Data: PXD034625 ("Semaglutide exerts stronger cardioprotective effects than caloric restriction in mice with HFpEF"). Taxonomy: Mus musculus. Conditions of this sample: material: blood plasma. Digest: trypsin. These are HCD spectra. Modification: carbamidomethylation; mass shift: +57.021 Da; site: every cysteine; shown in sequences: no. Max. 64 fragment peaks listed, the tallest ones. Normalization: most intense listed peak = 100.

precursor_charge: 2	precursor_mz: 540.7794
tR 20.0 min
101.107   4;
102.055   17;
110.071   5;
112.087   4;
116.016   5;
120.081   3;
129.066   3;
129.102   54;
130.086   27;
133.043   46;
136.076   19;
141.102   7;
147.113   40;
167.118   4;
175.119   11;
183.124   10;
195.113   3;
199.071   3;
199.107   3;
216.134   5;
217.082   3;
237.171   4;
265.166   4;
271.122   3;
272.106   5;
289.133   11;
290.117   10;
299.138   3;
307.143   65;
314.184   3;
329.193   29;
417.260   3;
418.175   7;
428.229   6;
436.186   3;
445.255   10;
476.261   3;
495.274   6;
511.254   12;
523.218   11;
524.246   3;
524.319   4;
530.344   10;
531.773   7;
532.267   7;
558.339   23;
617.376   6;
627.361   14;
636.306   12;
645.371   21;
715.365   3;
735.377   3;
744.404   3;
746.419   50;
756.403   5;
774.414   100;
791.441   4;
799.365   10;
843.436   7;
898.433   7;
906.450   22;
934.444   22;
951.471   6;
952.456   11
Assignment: (+26)-RVYLSECK
Estimated confidence: strong
Also possible: none found
Theoretical neutral mass: 1079.5434 Da; Matched intensity: 81%; Backbone bonds with an ion: 7 of 7; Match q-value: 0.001; Protein: Plasminogen (Plg, P20918); Protein positions: 97-104; Measured neutral mass: 1079.544 Da
Fragment matches: 101.107 [imm. K], 102.055 [imm. E], 112.087 [imm. R-NH3], 129.102 [y1-H2O], 130.086 [y1-NH3], 133.043 [imm. C(cam)], 136.076 [imm. Y], 147.113 [y1], 183.124 [b1], 199.071 [internal SE-H2O], 217.082 [internal SE], 265.166 [b2-NH3], 289.133 [y2-H2O], 290.117 [y2-NH3], 307.143 [y2], 314.184 [b5-H2O++], 417.260 [a3], 418.175 [y3-H2O], 428.229 [b3-NH3], 436.186 [y3], 445.255 [b3], 523.218 [y4], 530.344 [a4], 531.773 [parent-H2O++], 532.267 [parent-NH3++], 558.339 [b4], 617.376 [a5], 627.361 [b5-H2O], 636.306 [y5], 645.371 [b5], 746.419 [a6], 756.403 [b6-H2O], 774.414 [b6], 799.365 [y6], 898.433 [y7], 906.450 [a7], 934.444 [b7]